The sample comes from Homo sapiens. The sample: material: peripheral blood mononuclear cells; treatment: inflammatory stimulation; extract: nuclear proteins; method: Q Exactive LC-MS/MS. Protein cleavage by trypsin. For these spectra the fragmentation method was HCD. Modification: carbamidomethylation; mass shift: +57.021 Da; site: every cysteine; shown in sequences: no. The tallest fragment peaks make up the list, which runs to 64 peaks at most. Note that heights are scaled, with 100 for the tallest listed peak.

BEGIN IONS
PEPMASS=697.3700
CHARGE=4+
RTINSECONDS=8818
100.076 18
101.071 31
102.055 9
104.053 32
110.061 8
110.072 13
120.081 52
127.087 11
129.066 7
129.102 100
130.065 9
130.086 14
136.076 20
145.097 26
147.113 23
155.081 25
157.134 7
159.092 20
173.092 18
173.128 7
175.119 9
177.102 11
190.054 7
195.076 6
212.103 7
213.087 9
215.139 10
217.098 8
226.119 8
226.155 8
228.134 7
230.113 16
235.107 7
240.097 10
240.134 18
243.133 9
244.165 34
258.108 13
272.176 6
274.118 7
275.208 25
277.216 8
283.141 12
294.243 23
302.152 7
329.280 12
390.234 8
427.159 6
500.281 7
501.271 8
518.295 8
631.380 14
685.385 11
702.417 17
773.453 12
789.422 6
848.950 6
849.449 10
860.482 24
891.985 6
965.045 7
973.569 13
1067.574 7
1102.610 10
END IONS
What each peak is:
* 147.11 = y1
* 275.21 = y2
* 390.23 = y3
* 518.30 = y4
* 631.38 = y5
* 702.42 = y6
* 773.45 = y7
* 860.48 = y8
* 973.57 = y9
* 1102.61 = y10
* 965.05 = y17²⁺
* 173.09 = b2
* 129.10 = y1-H2O
* 130.09 = y1-NH3
* 500.28 = y4-H2O
* 501.27 = y4-NH3
* 685.39 = y6-NH3
* 891.99 = y16-H2O²⁺
* 155.08 = b2-H2O
* 283.14 = b3-H2O
* 145.10 = a2
* 212.10 = int SAA-H2O
* 230.11 = int SAA
* 101.07 = Imm-Q
* 102.06 = Imm-E
* 159.09 = Imm-W
Top candidate: ATQEWLEKQ(deam)AQLEKELSAALQDKK [50%]; ATQEWLEKQAQ(deam)LEKELSAALQDKK [45%]
Organism: Homo sapiens; Precursor neutral mass: 2785.451 Da